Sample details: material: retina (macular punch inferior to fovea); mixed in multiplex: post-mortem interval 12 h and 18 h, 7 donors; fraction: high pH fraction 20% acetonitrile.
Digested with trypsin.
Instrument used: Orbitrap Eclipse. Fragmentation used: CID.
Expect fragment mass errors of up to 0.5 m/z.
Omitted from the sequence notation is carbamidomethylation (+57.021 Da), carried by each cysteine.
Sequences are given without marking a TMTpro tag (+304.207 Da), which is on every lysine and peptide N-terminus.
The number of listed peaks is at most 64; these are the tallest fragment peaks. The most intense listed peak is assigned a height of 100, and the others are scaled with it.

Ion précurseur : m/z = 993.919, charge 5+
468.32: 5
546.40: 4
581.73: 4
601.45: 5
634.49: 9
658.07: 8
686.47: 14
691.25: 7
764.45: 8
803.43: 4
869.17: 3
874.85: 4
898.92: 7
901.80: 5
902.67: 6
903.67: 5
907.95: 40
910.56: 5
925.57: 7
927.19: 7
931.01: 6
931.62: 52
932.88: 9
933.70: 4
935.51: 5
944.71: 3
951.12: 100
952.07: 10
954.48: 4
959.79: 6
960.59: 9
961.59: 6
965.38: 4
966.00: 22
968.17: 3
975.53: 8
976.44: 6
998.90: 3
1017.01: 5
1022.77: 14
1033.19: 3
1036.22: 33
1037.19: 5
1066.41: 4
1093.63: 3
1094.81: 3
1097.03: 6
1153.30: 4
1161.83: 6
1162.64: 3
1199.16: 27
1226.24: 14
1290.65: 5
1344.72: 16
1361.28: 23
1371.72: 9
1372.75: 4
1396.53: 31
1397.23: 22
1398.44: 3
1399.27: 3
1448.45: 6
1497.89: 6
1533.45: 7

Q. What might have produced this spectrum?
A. ETQTPVMAQPKEDEEEDDDVVAPKPPIEPEEEK, probability 99%

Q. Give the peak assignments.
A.
468.32 y5^2
686.47 y9^2
764.45 b4
910.56 b11^2
935.51 y5
951.12 y11^2
960.59 b6
961.59 b6 M+1
1036.22 y13^2
1199.16 b24^3
1226.24 b16^2 or y24^3
1290.65 b9
1344.72 b28^3
1371.72 y9
1372.75 y9 M+1
1448.45 b20^2
1497.89 b21^2
1533.45 b22^2

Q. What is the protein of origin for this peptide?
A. Cytoplasmic dynein 1 intermediate chain 2 (DYNC1I2, Q13409), residues 159 to 191.

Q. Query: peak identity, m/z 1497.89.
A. Assignment for m/z 1497.89: b21^2, i.e. the first 21 residues (ETQTPVMAQPKEDEEEDDDVV), charge 2+.

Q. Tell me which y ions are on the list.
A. y5, y9, y11 and y13.

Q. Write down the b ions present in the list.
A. b4, b6, b9, b11, b20, b21, b22, b24 and b28.